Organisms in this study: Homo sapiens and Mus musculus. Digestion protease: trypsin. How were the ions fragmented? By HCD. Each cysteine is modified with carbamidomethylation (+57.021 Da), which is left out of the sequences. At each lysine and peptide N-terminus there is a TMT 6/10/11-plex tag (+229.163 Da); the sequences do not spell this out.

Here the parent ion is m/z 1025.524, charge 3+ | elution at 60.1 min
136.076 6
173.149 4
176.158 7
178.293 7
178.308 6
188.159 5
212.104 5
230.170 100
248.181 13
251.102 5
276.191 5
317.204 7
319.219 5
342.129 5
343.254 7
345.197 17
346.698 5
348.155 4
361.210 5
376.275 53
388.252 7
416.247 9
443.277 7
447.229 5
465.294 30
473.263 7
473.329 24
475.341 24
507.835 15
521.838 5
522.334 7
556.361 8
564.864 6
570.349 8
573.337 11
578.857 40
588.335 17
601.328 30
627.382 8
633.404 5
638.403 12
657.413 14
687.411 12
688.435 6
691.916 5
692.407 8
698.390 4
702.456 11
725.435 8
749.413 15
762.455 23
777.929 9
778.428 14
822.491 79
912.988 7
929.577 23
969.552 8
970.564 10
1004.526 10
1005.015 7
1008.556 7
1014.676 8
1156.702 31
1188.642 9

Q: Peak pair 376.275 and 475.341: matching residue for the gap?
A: Observed 99.066, residue mass 99.068, matched to valine (V).

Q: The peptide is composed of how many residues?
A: 21 residues in total.

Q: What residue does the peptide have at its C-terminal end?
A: The residue is lysine (K).

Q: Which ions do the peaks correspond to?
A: 376.275: y1 +K, 475.341: y2 +V, 638.403: y3 +Y, 725.435: y4 +S, 822.491: y5 +P, 345.197: b1 +D, 702.456: b2 +K, 929.577: b4 +LN, 465.294: b4(2+), 521.838: b5(2+) +I, 1156.702: b6 +N, 578.857: b6(2+), 627.382: b7(2+) +P, 691.916: b8(2+) +E, 749.413: b9(2+) +D, 777.929: b10(2+) +G, 570.349: b6-NH3(2+), 317.204: a1, 212.104: int(NP), 251.102: int(YS), 342.129: int(PED), 348.155: int(PSY), 136.076: imm(Y), 230.170: whole tag, 778.428: b10(2+) iso1

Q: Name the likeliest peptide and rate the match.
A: DKLNINPEDGM[Oxidation]ADYSDPSYVK
Confidence: near certain, 99%